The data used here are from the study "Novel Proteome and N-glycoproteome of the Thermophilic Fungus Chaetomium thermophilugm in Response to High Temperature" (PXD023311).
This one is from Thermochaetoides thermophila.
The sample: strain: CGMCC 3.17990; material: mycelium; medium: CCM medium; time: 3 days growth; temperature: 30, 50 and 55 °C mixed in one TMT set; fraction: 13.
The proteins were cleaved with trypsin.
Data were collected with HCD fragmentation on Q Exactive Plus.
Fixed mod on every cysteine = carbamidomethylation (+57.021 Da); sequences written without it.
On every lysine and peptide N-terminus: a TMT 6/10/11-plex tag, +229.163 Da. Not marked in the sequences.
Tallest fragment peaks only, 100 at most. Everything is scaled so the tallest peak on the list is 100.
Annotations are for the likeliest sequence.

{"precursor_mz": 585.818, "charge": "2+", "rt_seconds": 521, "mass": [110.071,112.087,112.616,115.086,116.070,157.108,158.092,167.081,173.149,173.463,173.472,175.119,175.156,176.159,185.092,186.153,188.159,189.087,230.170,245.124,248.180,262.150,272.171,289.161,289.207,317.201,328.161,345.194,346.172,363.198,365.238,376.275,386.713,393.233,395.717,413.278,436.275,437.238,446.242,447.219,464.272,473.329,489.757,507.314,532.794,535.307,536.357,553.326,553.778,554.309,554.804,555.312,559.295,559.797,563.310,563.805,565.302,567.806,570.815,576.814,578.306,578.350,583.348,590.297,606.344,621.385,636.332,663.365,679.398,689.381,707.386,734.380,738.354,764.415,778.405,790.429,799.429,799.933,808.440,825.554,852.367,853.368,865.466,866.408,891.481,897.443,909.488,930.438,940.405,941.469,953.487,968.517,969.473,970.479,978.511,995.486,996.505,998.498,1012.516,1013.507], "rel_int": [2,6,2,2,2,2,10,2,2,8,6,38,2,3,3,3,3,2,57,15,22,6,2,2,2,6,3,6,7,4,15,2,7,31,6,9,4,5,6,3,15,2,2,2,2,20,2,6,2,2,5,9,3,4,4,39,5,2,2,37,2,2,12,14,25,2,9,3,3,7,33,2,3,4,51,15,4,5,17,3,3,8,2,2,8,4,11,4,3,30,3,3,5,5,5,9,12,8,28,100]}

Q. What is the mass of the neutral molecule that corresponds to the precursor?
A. 1169.621 Da = 2 × (m/z − 1.00728).

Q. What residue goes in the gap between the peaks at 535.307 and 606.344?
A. The gap is 71.037, which matches alanine (A), residue mass 71.037.

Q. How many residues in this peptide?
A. 9 amino acid residues.

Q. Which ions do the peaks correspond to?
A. 175.12 y1 +R, 262.15 y2 +S, 363.20 y3 +T, 636.33 y6 +ATT, 778.41 y8 +AA, 393.23 b1 +Y, 464.27 b2 +A, 535.31 b3 +A, 606.34 b4 +A, 707.39 b5 +T, 808.44 b6 +T, 909.49 b7 +T, 157.11 y1-H2O, 158.09 y1-NH3, 245.12 y2-NH3, 346.17 y3-NH3, 447.22 y4-NH3, 689.38 b5-H2O, 790.43 b6-H2O, 891.48 b7-H2O, 978.51 b8-H2O, 365.24 a1, 436.28 a2, 507.31 a3, 578.35 a4, 679.40 a5, 576.81 precursor-H2O²⁺, 189.09 internal-TS, 112.09 R-NH3 immonium, 230.17 whole tag

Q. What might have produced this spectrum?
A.
1. YAAATTTSR | 99%